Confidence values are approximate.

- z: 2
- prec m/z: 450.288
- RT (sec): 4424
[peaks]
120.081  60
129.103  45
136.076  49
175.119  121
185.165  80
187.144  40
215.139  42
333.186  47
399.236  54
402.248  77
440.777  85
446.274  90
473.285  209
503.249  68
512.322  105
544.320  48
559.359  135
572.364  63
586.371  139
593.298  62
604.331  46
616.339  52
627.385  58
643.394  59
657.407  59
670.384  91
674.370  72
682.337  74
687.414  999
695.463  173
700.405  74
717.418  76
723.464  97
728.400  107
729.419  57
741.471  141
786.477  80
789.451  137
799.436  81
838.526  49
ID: LVTLAGGIR - 0.99
Mods: none
Chemical formula: C40H74N12O11
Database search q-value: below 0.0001
Protein: EGF family domain-containing protein (BN1205_055465, V4Z424)
Position in protein: 364-372
Neutral mass: 898.561 Da
Peak assignments:
- 175.119: y1
- 185.165: a2
- 187.144: int TL-28
- 215.139: int TL
- 402.248: y4
- 473.285: y5
- 586.371: y6
- 670.384: y7-17
- 687.414: y7
- 786.477: y8

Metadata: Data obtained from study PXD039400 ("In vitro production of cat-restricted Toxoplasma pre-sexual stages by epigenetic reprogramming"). Species in the dataset: Homo sapiens and Toxoplasma gondii RH. Recorded for this sample: strain: RH AP2XII-1 mAID / AP2XI-2 mAID; material: infected human foreskin fibroblast cells; genotype: AP2XII-1 and AP2XI-2 conditional double knockdown (auxin-inducible degron); treatment: indole-3-acetic acid (AP2 depletion); time: 48 h; medium: DMEM with 10% fetal bovine serum. Peptides were produced with trypsin as the protease. Run on Q Exactive HF.